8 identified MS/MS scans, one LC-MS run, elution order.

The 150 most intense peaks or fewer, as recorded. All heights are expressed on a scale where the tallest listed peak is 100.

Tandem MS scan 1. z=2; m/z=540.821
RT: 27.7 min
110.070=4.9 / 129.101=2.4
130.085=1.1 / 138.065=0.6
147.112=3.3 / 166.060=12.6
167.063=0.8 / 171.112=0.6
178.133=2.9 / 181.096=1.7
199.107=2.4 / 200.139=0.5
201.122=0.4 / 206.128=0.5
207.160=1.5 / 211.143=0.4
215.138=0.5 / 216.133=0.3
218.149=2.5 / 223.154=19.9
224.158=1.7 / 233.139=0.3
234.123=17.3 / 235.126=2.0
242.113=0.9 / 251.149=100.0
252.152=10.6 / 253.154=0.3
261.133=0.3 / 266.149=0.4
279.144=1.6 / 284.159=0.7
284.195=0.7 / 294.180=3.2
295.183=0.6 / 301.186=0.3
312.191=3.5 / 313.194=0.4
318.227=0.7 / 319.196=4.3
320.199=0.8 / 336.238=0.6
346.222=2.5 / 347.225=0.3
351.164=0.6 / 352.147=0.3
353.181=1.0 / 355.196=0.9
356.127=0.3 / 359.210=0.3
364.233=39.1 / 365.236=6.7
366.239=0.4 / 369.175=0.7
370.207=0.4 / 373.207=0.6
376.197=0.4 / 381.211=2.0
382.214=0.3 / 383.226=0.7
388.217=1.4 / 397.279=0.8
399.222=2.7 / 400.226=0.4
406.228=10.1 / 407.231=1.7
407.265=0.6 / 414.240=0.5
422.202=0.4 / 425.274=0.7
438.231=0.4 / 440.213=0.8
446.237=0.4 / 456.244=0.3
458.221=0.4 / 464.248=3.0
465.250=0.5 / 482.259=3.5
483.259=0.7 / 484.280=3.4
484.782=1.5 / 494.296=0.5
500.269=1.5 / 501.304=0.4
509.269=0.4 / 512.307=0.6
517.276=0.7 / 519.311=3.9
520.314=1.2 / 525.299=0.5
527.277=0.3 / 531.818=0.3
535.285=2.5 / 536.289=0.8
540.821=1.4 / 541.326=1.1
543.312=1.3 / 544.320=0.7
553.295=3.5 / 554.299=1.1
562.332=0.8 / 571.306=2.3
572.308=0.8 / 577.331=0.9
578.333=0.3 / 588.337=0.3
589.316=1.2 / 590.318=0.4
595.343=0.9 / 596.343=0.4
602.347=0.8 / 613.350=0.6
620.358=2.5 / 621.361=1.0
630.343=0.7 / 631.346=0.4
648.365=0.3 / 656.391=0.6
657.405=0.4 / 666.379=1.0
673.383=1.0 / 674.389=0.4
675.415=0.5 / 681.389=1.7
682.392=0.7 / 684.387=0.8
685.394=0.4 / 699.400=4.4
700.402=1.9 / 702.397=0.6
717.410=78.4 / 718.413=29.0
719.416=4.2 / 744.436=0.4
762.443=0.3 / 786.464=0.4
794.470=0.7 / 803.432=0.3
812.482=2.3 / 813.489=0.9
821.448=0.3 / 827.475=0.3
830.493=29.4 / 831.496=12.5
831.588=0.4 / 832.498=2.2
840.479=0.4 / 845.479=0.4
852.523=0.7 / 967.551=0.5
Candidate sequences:
1) LHIPTISTAK (99%)
Chemical formula: C49H85N13O14; Protein match: Amidohydrolase (Fjoh_2449, A5FH47); Neutral mass: 1079.627 Da; Order taken from the database: none
Assignments: imm(H) (110.070) | y1-18 (129.101) | y1-17 (130.085) | y1 (147.112) | int. PT-28 (171.112) | int. PT-18 (181.096) | int. PT (199.107) | y2-18 (200.139) | y2-17 (201.122) | int. IP (211.143) | int. TI (215.138) | y2 (218.149) | a2 (223.154) | a2+i (224.158) | b2-18 (233.139) | b2 (251.149) | b2+i (252.152) | b2+2i (253.154) | int. IPT-18 (294.180) | int. IPT-18+i (295.183) | y3-18 (301.186) | int. IPT (312.191) | int. IPT+i (313.194) | y3 (319.196) | y3+i (320.199) | a3 (336.238) | b3-18 (346.222) | b3-18+i (347.225) | y7^2 (359.210) | b3 (364.233) | b3+i (365.236) | b3+2i (366.239) | int. ISTA (373.207) | y4-18 (388.217) | int. PTIS (399.222) | int. PTIS+i (400.226) | y4 (406.228) | y4+i (407.231) | int. IPTI (425.274) | y9^2 (484.280) | y9^2+i (484.782) | int. PTIST (500.269) | y5-18 (501.304) | y5 (519.311) | y5+i (520.314) | precursor-18^2 (531.818) | precursor^2 (540.821) | precursor^2+i (541.326) | b5 (562.332) | int. PTISTA (571.306) | int. PTISTA+i (572.308) | y6-18 (602.347) | y6 (620.358) | y6+i (621.361) | b6-18 (657.405) | b6 (675.415) | y7-18 (699.400) | y7-18+i (700.402) | y7 (717.410) | y7+i (718.413) | y7+2i (719.416) | b7-18 (744.436) | b7 (762.443) | y8-18 (812.482) | y8-18+i (813.489) | y8 (830.493) | y8+i (831.496) | y8+2i (832.498) | b8-18 (845.479) | y9 (967.551)

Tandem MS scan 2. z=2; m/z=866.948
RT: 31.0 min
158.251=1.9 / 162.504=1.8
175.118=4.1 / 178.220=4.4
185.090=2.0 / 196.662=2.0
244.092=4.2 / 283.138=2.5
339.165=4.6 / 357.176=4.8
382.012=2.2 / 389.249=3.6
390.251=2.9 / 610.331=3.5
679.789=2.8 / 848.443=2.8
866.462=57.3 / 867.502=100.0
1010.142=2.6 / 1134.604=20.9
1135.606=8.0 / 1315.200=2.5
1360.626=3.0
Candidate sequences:
1) ENIEIPSIYFSHKR (90%)
Chemical formula: C79H121N21O23; Protein match: Sulfate adenylyltransferase subunit 2 (Fjoh_1502, A5FJT4); Neutral mass: 1731.881 Da; Order taken from the database: E1-N2, E4-I5, P6-K13
Assignments: y1 (175.118) | int. PS (185.090) | b2 (244.092) | b3-18 (339.165) | b3 (357.176) | y9 (1134.604) | y9+i (1135.606)

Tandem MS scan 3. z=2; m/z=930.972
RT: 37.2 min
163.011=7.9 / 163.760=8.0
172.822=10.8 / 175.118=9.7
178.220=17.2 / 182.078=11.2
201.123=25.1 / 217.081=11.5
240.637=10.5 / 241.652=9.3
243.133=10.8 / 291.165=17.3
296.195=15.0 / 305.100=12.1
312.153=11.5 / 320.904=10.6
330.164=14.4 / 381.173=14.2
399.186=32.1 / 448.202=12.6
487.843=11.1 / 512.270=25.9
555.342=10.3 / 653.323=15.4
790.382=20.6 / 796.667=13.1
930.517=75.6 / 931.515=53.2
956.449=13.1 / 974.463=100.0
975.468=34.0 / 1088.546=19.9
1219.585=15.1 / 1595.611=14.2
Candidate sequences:
1) ISISELMLPSHTNFSGK (90%)
Chemical formula: C82H133N21O26S; Protein match: Thioesterase superfamily protein (Fjoh_0067, A5FNW8); Neutral mass: 1859.929 Da; Order taken from the database: I1-S2, I3-L8, P9-S10, T12-F14, S15-K17
Assignments: b2 (201.123) | int. SE (217.081) | int. EL (243.133) | y3 (291.165) | b3-18 (296.195) | int. ISE-18 (312.153) | int. ISE (330.164) | b5-18 (512.270) | y6 (653.323) | y7 (790.382) | y9-18 (956.449) | y9 (974.463) | y9+i (975.468)

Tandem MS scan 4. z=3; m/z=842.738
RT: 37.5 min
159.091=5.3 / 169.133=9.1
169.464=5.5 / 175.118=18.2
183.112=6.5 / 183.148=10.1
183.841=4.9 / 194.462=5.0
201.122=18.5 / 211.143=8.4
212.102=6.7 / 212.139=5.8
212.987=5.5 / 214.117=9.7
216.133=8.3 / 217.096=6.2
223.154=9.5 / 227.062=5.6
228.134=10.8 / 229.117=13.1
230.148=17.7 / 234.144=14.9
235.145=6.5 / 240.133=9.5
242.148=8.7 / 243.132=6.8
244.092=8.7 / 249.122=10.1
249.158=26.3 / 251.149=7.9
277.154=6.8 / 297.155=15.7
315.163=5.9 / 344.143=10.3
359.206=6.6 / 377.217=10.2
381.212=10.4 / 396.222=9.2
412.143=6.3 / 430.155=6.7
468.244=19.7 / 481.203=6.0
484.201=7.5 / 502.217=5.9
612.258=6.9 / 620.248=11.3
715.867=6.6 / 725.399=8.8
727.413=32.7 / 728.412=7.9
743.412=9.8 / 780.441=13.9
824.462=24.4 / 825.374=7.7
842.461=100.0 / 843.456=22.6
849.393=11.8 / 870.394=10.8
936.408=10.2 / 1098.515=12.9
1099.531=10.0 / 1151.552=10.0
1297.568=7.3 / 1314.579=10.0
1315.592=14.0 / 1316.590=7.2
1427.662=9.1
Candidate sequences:
1) TKFEDLDIHIDFVQDNQSFSK (90%)
Chemical formula: C113H168N28O38; Protein match: dTDP-4-dehydrorhamnose 3,5-epimerase (Fjoh_0333, A5FN48); Neutral mass: 2525.192 Da; Order taken from the database: T1-K2, E4-D7, I8-H9, D11-Q14, D15-Q17, S20-K21
Assignments: b2-18 (212.139) | y2-18 (216.133) | b2 (230.148) | y2 (234.144) | int. DLD (344.143) | b3-18 (359.206) | b3 (377.217) | y3 (381.212) | y4 (468.244) | y7 (825.374) | b7 (849.393) | y8-17 (936.408) | y11-17 (1297.568) | y11 (1314.579) | y11+i (1315.592) | y11+2i (1316.590) | y12 (1427.662)

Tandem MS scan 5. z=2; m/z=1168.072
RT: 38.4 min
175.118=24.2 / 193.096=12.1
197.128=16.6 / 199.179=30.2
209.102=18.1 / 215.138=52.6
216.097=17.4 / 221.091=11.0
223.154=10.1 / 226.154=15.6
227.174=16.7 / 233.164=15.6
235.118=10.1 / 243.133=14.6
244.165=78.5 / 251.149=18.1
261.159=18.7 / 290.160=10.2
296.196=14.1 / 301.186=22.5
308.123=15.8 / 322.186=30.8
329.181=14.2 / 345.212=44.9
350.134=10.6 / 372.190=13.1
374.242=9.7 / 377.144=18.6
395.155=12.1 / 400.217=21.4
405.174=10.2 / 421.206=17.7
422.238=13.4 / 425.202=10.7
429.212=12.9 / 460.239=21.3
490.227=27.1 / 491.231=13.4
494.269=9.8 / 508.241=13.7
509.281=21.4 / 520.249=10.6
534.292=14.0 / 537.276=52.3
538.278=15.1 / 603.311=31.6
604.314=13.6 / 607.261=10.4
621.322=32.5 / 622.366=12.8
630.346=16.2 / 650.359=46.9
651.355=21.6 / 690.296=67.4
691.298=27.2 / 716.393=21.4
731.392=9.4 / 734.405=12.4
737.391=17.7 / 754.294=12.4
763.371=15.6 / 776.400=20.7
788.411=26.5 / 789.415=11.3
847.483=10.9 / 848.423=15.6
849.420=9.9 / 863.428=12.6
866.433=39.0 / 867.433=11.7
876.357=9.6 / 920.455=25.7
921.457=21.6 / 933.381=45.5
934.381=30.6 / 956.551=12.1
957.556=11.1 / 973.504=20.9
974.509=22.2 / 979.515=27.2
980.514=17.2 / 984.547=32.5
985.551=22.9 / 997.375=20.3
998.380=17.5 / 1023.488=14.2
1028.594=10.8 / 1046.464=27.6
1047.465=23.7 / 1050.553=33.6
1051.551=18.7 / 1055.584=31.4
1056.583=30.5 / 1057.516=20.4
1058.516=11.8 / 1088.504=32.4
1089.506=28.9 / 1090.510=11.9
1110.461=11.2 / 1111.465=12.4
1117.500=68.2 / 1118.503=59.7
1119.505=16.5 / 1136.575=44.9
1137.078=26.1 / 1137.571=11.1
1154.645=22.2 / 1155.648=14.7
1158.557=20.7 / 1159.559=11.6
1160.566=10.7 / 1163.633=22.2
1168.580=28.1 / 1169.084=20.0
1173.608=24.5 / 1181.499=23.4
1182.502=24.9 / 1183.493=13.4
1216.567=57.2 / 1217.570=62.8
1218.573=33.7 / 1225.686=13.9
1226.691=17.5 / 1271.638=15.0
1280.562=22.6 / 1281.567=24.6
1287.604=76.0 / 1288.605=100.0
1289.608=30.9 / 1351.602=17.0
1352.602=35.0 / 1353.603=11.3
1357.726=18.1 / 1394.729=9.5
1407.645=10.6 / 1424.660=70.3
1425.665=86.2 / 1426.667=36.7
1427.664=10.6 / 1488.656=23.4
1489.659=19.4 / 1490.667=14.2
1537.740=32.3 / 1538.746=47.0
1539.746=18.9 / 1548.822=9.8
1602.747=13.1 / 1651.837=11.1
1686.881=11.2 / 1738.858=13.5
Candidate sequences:
1) IISGYSILHAVALGADM(ox)C(cam)NSAR (99%)
Chemical formula: C99H163N29O32S2; Protein match: Ferredoxin-dependent glutamate synthase (Fjoh_2409, A5FH79); Neutral mass: 2334.129 Da; Order taken from the database: S3-Y5, G14-D16, C18-A21
Assignments: y1 (175.118) | a2 (199.179) | b2 (227.174) | b3-18 (296.196) | b5 (534.292) | b6-18 (603.311) | b6-18+i (604.314) | y5 (607.261) | b6 (621.322) | y6-64 (690.296) | y6-64+i (691.298) | b7-18 (716.393) | b7 (734.405) | y6 (754.294) | b8 (847.483) | y8-64 (876.357) | y9-64 (933.381) | y9-64+i (934.381) | a9 (956.551) | a9+i (957.556) | b9 (984.547) | b9+i (985.551) | y9 (997.375) | y9+i (998.380) | y10-64 (1046.464) | y10-64+i (1047.465) | b10 (1055.584) | b10+i (1056.583) | y10 (1110.461) | y10+i (1111.465) | y11-64 (1117.500) | y11-64+i (1118.503) | y11-64+2i (1119.505) | b11 (1154.645) | b11+i (1155.648) | y11 (1181.499) | y11+i (1182.502) | y12-64 (1216.567) | y12-64+i (1217.570) | y12-64+2i (1218.573) | b12 (1225.686) | b12+i (1226.691) | y12 (1280.562) | y12+i (1281.567) | y13-64 (1287.604) | y13-64+i (1288.605) | y13-64+2i (1289.608) | y13 (1351.602) | y14-64 (1424.660) | y14-64+i (1425.665) | y14-64+2i (1426.667) | y14-64+3i (1427.664) | y14 (1488.656) | y14+i (1489.659) | y14+2i (1490.667) | y15-64 (1537.740) | y15-64+i (1538.746) | y15-64+2i (1539.746)

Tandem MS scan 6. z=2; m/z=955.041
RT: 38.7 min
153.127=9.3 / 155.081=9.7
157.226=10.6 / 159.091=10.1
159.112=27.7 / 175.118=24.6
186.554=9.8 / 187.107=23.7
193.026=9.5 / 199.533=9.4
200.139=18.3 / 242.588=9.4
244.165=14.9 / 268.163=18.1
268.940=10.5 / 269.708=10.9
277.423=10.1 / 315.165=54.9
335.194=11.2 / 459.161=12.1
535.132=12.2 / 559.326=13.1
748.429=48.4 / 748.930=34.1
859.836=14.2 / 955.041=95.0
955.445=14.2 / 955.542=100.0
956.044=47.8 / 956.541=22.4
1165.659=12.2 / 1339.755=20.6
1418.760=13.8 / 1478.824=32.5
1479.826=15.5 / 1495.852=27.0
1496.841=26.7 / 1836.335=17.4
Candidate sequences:
1) SVQVPGLILSNLEEVRR (90%)
Chemical formula: C83H145N25O26; Protein match: Thioesterase superfamily protein (Fjoh_0067, A5FNW8); Neutral mass: 1908.067 Da; Order taken from the database: S1-V2, P5-E13, E14-R16
Assignments: int. PG (155.081) | a2 (159.112) | y1 (175.118) | b2 (187.107) | int. PGL (268.163) | b3 (315.165) | y4 (559.326) | y13^2 (748.429) | y13^2+i (748.930) | precursor^2 (955.041) | precursor^2+i (955.542) | precursor^2+2i (956.044) | precursor^2+3i (956.541) | y13-17 (1478.824) | y13-17+i (1479.826) | y13 (1495.852)

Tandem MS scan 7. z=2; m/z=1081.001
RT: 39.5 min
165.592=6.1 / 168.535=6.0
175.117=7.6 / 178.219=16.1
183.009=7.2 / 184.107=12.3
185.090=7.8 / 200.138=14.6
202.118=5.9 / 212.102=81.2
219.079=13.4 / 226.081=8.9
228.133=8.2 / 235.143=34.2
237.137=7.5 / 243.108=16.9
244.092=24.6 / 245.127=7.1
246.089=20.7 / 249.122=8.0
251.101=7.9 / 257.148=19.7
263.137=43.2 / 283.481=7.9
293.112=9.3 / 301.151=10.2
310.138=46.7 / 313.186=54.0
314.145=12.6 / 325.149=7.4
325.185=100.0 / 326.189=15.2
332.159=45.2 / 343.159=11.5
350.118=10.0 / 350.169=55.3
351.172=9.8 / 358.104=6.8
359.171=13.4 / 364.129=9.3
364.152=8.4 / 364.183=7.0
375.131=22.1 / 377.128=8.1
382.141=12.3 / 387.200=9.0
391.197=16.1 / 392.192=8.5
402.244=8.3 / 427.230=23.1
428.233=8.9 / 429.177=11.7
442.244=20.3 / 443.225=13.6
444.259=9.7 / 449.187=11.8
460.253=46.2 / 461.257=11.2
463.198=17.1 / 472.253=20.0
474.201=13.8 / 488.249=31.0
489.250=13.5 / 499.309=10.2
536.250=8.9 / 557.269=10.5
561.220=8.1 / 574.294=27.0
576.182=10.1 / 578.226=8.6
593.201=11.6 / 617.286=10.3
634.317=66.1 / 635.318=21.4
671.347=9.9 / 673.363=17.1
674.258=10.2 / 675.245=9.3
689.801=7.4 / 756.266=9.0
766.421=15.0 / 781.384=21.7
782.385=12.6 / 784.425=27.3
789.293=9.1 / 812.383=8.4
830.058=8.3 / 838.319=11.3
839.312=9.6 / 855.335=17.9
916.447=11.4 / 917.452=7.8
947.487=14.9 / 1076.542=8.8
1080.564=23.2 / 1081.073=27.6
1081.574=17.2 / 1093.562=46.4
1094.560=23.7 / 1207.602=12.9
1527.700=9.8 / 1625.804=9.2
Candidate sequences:
1) VYSMMNEVNPSKFPNLYQ (90%)
Chemical formula: C97H145N23O29S2; Protein match: 3-methyl-2-oxobutanoate dehydrogenase (2-methylpropanoyl-transferring) (Fjoh_4512, A5FBA2); Neutral mass: 2159.987 Da; Order taken from the database: V1-Y2, M4-E7, P10-K12, P14-L16, Y17-Q18
Assignments: a2 (235.143) | b2-18 (245.127) | b2 (263.137) | y2-17 (293.112) | y2 (310.138) | int. PSK (313.186) | int. NEV-18 (325.149) | int. PNL (325.185) | int. PNL+i (326.189) | b3-18 (332.159) | int. NEV (343.159) | int. SMM (350.118) | b3 (350.169) | b3+i (351.172) | int. FPN (359.171) | int. YSM-18 (364.129) | int. MNE (375.131) | int. MMN (377.128) | int. YSM (382.141) | int. NLY (391.197) | int. NPSK (427.230) | int. NPSK+i (428.233) | int. PSKF (460.253) | int. PSKF+i (461.257) | b4-18 (463.198) | int. FPNL (472.253) | int. MNEV (474.201) | int. PNLY (488.249) | int. PNLY+i (489.250) | y5-17 (617.286) | y5 (634.317) | y5+i (635.318) | int. PSKFPN (671.347) | y6 (781.384) | y6+i (782.385) | b7 (855.335) | y9-17 (1076.542) | y9 (1093.562) | y9+i (1094.560) | y10 (1207.602) | b13 (1527.700)

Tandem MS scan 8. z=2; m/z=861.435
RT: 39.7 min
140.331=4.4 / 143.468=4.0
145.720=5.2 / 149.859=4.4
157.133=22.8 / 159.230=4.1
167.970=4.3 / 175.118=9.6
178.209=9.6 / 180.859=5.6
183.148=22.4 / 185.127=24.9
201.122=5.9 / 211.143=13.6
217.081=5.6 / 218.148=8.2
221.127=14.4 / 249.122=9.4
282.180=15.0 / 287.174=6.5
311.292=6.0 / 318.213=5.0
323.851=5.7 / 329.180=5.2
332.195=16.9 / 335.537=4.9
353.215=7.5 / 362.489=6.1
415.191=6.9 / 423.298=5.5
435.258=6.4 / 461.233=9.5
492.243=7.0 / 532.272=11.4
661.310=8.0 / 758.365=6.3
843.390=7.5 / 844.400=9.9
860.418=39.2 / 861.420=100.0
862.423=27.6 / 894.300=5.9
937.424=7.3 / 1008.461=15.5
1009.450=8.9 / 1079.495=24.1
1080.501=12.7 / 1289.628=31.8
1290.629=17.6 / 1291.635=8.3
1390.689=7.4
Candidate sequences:
1) AIFTPIAAEFEANEAK (99%)
Chemical formula: C79H120N18O25; Protein match: Isocitrate dehydrogenase [NADP] (Fjoh_2181, A5FHV4); Neutral mass: 1720.855 Da; Order taken from the database: A1-I2, P5-I6, E9-F10, N13-E14, A15-K16
Assignments: a2 (157.133) | int. PI-28 (183.148) | b2 (185.127) | y2-17 (201.122) | int. PI (211.143) | y2 (218.148) | int. FT-28 (221.127) | int. FT (249.122) | int. PIA (282.180) | y3-18 (329.180) | b3 (332.195) | int. PIAA (353.215) | y4 (461.233) | y5 (532.272) | y6 (661.310) | y8 (937.424) | y9 (1008.461) | y10 (1079.495) | y10+i (1080.501) | y12 (1289.628) | y12+i (1290.629) | y12+2i (1291.635) | y13 (1390.689)

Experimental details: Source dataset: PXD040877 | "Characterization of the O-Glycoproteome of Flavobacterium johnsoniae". The origin of the sample is Flavobacterium johnsoniae UW101. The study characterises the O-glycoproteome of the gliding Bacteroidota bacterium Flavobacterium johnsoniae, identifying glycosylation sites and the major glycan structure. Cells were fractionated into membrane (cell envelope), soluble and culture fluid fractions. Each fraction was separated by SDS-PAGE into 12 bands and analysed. Recorded for this sample: strain: UW101; material: soluble fraction; extract: SDS-PAGE gel bands, trypsin digest. Proteins were proteolysed with trypsin. MS used: Orbitrap Fusion Lumos.